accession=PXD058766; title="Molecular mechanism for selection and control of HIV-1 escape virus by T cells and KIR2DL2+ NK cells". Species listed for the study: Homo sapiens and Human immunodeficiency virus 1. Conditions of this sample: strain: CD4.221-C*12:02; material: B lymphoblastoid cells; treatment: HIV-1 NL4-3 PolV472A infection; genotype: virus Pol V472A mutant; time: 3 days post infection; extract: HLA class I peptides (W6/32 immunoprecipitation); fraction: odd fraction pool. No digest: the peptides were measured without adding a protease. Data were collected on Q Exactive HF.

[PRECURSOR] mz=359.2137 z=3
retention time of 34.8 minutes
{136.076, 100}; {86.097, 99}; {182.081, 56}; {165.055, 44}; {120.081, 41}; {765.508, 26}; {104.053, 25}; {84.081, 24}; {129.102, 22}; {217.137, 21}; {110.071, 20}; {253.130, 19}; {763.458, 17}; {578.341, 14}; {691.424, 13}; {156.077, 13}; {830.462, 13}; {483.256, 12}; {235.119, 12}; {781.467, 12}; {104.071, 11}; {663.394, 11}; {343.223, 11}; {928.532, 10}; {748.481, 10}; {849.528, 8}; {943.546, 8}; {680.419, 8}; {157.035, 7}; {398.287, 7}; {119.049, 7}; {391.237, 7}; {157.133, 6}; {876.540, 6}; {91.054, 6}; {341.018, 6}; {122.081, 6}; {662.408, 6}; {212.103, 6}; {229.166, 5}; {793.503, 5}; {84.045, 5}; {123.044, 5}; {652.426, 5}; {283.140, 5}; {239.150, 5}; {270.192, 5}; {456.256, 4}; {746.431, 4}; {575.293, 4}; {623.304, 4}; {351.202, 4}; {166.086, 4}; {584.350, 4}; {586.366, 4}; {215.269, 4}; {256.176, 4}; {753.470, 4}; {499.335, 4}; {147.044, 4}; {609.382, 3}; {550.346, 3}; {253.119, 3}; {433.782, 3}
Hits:
1. RIKPNAITY 0.99
Modified residues: none; Formula: C49H82N14O13; Backbone bonds with an ion: 6 of 8; Taxon: Homo sapiens; Precursor neutral mass: 1074.619 Da; Residues whose order the peaks leave open: R1-I2, P4-N5
Fragment assignments: 182.081 is y_1, 270.192 is b_2, 398.287 is b_3, 609.382 is b_5, 680.419 is b_6, 793.503 is b_7, 662.408 is b_6-H2O, 663.394 is b_6-NH3, 876.540 is b_8-H2O, 652.426 is a_6, 765.508 is a_7, 283.140 is internal PNA, 84.081 is K-NH3 immonium, 86.097 is L/I immonium, 136.076 is Y immonium